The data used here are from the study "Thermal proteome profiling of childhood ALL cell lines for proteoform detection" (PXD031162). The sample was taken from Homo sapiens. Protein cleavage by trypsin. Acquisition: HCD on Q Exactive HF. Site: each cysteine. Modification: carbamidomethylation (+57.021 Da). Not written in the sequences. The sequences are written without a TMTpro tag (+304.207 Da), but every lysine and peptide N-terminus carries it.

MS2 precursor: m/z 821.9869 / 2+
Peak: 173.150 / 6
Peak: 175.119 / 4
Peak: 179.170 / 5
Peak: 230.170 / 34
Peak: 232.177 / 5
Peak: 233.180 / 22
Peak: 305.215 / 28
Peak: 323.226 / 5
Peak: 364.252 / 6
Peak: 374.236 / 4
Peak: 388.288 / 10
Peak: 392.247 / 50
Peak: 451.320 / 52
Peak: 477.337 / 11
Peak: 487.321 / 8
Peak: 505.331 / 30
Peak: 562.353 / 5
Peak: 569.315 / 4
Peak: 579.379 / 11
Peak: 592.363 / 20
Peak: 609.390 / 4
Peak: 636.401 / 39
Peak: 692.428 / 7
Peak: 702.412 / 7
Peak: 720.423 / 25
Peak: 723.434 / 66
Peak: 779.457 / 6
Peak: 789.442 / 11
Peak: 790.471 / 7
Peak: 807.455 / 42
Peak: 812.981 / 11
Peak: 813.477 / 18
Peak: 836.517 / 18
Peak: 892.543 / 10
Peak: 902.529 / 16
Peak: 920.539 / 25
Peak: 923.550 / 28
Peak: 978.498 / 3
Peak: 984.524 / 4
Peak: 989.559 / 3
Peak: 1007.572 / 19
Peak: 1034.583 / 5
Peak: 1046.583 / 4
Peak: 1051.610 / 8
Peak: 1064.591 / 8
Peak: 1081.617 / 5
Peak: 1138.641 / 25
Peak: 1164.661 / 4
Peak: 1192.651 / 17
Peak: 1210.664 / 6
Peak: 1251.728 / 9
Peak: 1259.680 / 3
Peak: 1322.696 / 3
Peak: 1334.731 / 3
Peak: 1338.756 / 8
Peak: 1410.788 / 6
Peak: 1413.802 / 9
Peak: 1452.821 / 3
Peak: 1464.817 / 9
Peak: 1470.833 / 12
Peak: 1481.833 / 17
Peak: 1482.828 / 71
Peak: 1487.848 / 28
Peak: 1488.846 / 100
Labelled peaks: 305.215 (whole tag) | 364.252 (a1) | 392.247 (b1) | 451.320 (y1) | 477.337 (a2) | 487.321 (b2-H2O) | 505.331 (b2) | 562.353 (y2-NH3) | 579.379 (y2) | 592.363 (b3) | 636.401 (y3) | 692.428 (a4) | 702.412 (b4-H2O) | 720.423 (b4) | 723.434 (y4) | 779.457 (a5) | 789.442 (b5-H2O) | 807.455 (b5) | 812.981 (prec-H2O²⁺) | 813.477 (prec-NH3²⁺) | 836.517 (y5) | 892.543 (a6) | 902.529 (b6-H2O) | 920.539 (b6) | 923.550 (y6) | 989.559 (b7-H2O) | 1007.572 (b7) | 1034.583 (y7-NH3) | 1046.583 (b8-H2O) | 1051.610 (y7) | 1064.591 (b8) | 1138.641 (y8) | 1164.661 (a9) | 1192.651 (b9) | 1251.728 (y9)
Candidate: SISQSISGQK - 99%
Modifications: only the fixed ones | Formula: C58[13C]14H125N15[15N]4O23 | Precursor mass error: +2.8 ppm | Bond coverage: 9 of 9 | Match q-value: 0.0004 | Source protein: Transcriptional repressor p66-beta (GATAD2B, Q8WXI9) | Location: 584-593 | Organism: Homo sapiens | Neutral mass: 1641.959 Da